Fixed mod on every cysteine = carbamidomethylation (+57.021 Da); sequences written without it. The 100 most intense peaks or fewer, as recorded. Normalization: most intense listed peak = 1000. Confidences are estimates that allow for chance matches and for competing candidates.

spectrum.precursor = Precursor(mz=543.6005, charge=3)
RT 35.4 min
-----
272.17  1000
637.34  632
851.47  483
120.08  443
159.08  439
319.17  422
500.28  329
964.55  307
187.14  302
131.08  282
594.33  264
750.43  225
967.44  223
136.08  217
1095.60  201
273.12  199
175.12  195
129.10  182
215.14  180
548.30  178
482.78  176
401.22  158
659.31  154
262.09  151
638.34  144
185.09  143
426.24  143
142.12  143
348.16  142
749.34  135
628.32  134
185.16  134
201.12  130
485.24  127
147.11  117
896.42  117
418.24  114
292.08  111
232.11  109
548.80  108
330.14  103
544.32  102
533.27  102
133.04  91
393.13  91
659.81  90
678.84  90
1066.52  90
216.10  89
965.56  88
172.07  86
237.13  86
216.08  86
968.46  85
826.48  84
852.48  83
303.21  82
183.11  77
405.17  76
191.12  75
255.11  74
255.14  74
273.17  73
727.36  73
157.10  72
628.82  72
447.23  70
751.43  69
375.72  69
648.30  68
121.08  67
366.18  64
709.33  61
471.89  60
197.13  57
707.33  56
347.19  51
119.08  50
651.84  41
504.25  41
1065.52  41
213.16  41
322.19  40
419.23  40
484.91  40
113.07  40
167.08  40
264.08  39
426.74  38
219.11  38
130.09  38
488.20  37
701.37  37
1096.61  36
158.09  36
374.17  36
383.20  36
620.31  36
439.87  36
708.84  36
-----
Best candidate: TGNTCMLTIHVEPR
Confidence: very strong
Calculated monoisotopic mass: 1627.7810 Da
Explained intensity: 57%
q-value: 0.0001
Protein: SAG-related sequence SRS29C (TGGT1_233480, S7WBY8)
Taxon: Toxoplasma gondii
Ions assigned: 272.17 y2, 637.34 y5, 851.47 y7, 159.08 b2, 319.17 y5²⁺, 500.28 y4, 964.55 y8, 131.08 a2, 750.43 y6, 1095.60 y9, 273.12 b3, 175.12 y1, 548.30 y9²⁺, 482.78 y8²⁺, 401.22 y3, 262.09 int. TC, 638.34 y5 iso1, 426.24 y7²⁺, 628.32 y10²⁺, 292.08 int. CM, 548.80 y9²⁺ iso1, 133.04 immonium C(cam), 393.13 int. TCM, 678.84 y11²⁺, 216.10 int. NT, 965.56 y8 iso1, 172.07 int. GN, 237.13 int. HV, 852.48 y7 iso1, 255.11 b3-H2O, 255.14 y2-NH3, 273.17 y2 iso1, 727.36 y12-NH3²⁺, 628.82 y10²⁺ iso1, 751.43 y6 iso1, 375.72 y6²⁺, 366.18 int. HVE, 264.08 int. CM-CO, 426.74 y7²⁺ iso1, 1096.61 y9 iso1, 158.09 y1-NH3, 374.17 b4, 383.20 y3-H2O, 620.31 y5-NH3
Likely also present: ITPSYVAFTDDDRK [z=3] - 147.11 y1, 215.14 b2, 303.21 y2, 418.24 y3, 533.27 y4, 749.34 y6, 896.42 y7, 967.44 y8, 1066.52 y9

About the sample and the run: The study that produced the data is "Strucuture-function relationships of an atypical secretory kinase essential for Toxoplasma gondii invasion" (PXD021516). This sample is of Toxoplasma gondii GT1 origin. RON4 immunoprecipitate run into SDS-PAGE gel, in-gel trypsin digestion, nanoLC (Easy nLC 1000, C18) on Q Exactive Plus Orbitrap. The sample was digested using trypsin. Acquisition was done on Q Exactive Plus.